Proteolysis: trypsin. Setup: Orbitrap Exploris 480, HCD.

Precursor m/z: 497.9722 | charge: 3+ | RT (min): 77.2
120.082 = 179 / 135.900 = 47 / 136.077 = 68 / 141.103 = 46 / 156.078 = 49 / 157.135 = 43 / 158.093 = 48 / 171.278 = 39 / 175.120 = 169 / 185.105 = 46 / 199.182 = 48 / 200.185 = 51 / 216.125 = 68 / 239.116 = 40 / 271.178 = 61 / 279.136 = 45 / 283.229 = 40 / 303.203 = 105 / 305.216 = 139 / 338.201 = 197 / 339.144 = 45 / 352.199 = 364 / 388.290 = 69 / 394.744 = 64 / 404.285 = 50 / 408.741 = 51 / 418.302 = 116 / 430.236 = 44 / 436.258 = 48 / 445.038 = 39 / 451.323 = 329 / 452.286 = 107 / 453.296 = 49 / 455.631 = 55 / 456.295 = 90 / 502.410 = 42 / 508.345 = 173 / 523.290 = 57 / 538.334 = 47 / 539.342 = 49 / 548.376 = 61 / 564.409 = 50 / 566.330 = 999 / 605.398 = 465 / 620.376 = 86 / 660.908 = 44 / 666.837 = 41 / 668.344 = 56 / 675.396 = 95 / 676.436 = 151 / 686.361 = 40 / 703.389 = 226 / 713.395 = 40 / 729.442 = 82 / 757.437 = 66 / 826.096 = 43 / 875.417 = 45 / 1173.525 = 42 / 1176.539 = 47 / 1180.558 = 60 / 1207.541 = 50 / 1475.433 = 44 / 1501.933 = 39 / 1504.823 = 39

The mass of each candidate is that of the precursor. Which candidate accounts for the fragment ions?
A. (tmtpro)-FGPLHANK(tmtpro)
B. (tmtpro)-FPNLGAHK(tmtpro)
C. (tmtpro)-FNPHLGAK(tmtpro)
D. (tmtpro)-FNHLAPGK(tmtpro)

The answer is D.

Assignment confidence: almost certain, 99%
Fragment assignments: 120.08 imm(F) | 303.20 y3 2+ | 305.22 cleaved tag | 352.20 b3 2+ | 408.74 b4 2+ | 451.32 y1 | 452.29 b1 | 508.35 y2 | 538.33 a2 | 566.33 b2 | 605.40 y3 | 675.40 a3 | 676.44 y4 | 686.36 b3-NH3 | 703.39 b3